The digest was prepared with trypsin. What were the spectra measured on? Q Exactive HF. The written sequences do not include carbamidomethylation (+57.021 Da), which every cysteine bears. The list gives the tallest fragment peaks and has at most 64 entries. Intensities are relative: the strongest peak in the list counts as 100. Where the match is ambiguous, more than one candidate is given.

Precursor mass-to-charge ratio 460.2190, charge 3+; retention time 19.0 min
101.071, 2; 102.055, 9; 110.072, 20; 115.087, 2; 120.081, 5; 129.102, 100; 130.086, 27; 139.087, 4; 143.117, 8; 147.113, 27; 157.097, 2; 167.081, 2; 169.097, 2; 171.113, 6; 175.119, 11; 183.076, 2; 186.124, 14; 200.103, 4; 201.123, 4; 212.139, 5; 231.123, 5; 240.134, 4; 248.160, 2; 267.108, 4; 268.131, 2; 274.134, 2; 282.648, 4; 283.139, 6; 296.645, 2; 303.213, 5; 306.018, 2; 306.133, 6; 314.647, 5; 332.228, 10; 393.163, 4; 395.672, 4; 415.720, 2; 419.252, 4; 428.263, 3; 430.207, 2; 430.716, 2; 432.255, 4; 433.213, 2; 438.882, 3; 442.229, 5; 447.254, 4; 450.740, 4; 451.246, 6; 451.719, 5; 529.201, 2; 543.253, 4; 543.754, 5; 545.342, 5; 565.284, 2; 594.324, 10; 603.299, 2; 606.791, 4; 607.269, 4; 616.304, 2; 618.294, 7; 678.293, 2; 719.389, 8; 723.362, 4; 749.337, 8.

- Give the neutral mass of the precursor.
  Multiplying (m/z − 1.00728) by 3 gives a neutral mass of 1377.635 Da.

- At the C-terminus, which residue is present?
  Lysine [K].

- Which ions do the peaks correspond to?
  - 147.113: y1 +K
- 332.228: y3 +GK
- 447.254: y4 +D
- 594.324: y5 +F
- 723.362: y6 +E
- 430.716: y7^2+ +H
- 616.304: y10^2+ +KEN
- 393.163: b6^2+
- 129.102: y1-H2O
- 130.086: y1-NH3
- 543.253: y9-H2O^2+
- 212.139: b2-CH4SO
- 438.882: precursor-CH4SO^3+
- 529.201: int. HEFD
- 102.055: immonium E
- 110.072: immonium H
- 120.081: immonium F
- 543.754: y9-H2O^2+ M+1

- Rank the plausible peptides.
  M[Oxidation]KENHEFDGKK, 0.99

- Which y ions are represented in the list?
  y1, y3, y4, y5, y6, y7 and y10.

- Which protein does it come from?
  Long-chain fatty acid transport protein 2 (SLC27A2, O14975), residues 531 to 541.